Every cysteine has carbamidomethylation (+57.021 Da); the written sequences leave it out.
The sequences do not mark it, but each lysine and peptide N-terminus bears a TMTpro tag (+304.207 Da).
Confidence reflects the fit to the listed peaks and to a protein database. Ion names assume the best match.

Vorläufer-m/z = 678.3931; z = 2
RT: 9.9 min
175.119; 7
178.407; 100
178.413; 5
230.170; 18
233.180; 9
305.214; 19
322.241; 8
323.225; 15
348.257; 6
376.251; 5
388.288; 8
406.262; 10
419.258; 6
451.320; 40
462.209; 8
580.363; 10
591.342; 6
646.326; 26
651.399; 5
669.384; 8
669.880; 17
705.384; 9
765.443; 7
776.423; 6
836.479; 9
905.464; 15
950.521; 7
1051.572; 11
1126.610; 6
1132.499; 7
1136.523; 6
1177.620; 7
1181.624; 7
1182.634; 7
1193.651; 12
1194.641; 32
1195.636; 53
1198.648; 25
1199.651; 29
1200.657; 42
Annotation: {"451.32": "y1", "580.36": "y2", "651.40": "y3", "765.44": "y4", "836.48": "y5", "950.52": "y6", "406.26": "b1", "591.34": "b3", "705.38": "b4", "776.42": "b5", "905.46": "b6", "669.38": "precursor-H2O(2+)", "669.88": "precursor-NH3(2+)", "305.21": "whole tag"}
Candidate: TNANAEK [0.99]
Molecular formula: C45[13C]14H100N12[15N]4O19
Explained intensity: 26%
Protein's organism: Homo sapiens
Precursor neutral mass: 1354.772 Da
Order not shown by the fragments: none

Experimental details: This one is from Homo sapiens. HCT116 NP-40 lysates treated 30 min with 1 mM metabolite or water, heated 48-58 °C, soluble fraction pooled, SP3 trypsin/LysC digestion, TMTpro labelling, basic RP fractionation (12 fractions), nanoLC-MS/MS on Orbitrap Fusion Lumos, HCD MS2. Conditions of this sample: strain: HCT116; material: cell lysate; extract: soluble fraction after 48-58 °C heat gradient; multiplexed treatments: water control, O-acetyl-ADP-ribose, ADP-ribose, nicotinamide, NAD, AMP (1 mM each). Digest: trypsin. Tandem mass spectra were obtained on Orbitrap Fusion Lumos by means of HCD fragmentation.